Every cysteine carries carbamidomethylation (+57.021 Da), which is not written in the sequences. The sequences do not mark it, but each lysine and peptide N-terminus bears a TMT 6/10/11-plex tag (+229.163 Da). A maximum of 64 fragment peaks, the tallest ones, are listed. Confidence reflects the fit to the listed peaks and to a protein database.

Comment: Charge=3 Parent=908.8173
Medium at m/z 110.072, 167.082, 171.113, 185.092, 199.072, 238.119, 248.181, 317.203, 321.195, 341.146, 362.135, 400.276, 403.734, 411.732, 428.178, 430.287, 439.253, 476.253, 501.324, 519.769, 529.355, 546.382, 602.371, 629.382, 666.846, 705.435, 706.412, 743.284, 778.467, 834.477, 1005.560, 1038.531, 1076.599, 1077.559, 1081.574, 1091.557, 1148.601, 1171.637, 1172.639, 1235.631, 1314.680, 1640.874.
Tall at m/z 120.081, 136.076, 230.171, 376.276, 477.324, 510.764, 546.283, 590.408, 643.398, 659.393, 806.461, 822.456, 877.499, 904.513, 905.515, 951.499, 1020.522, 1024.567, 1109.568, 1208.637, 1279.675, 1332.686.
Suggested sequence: GLTTGYESAVAIPSAGDAEDLTK - confident
Mods: only the fixed ones; Precursor mass error: +1.1 ppm; Intensity explained: 55%; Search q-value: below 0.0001; From protein: Photosystem II extrinsic protein O (psbO, P11472); Residues: 191-213; Species: Synechococcus elongatus; Precursor neutral mass: 2723.430 Da
Fragment ions: 136.076 -> imm. Y, 1332.686 -> y11, 659.393 -> b5, 376.276 -> y1, 1109.568 -> b9, 230.171 -> cleaved tag, 822.456 -> b6, 905.515 -> y6, 590.408 -> y3, 1279.675 -> b11, 477.324 -> y2, 1208.637 -> b10, 951.499 -> b7, 1038.531 -> b8, 705.435 -> y4, 1077.559 -> y8, 602.371 -> b4, 834.477 -> y5, 666.846 -> y11^2, 501.324 -> b3, 171.113 -> int AV, 1235.631 -> y10, 1314.680 -> y11-H2O, 1091.557 -> b9-H2O, 1148.601 -> y9, 428.178 -> int PSAGD, 185.092 -> int PS, 167.082 -> int PS-H2O, 400.276 -> b2, 1081.574 -> a9
Probably mixed in: SLVNYAFFIGATPENHPDLHTATPTCGIK, charge 4, m/z 908.23; its peaks: 430.287 -> b2, 529.355 -> b3, 546.382 -> y3, 643.398 -> b4, 706.412 -> y4, 806.461 -> b5, 877.499 -> b6, 904.513 -> y6, 1005.560 -> y7, 1024.567 -> b7, 1076.599 -> y8, 1171.637 -> b8

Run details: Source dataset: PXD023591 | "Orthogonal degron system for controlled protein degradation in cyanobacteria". The origin of the sample is Synechococcus elongatus PCC 7942 = FACHB-805. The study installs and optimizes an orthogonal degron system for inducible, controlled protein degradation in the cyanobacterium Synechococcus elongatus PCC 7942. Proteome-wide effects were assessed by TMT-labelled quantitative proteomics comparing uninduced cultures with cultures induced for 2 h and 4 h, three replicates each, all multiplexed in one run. Recorded for this sample: strain: PCC 7942; method: TMT labelling, nanoLC-MS/MS Q Exactive HF-X, HCD DDA; mixed conditions: uninduced, 2 h induced, 4 h induced degron system (3 replicates each). Enzyme used for proteolysis: trypsin.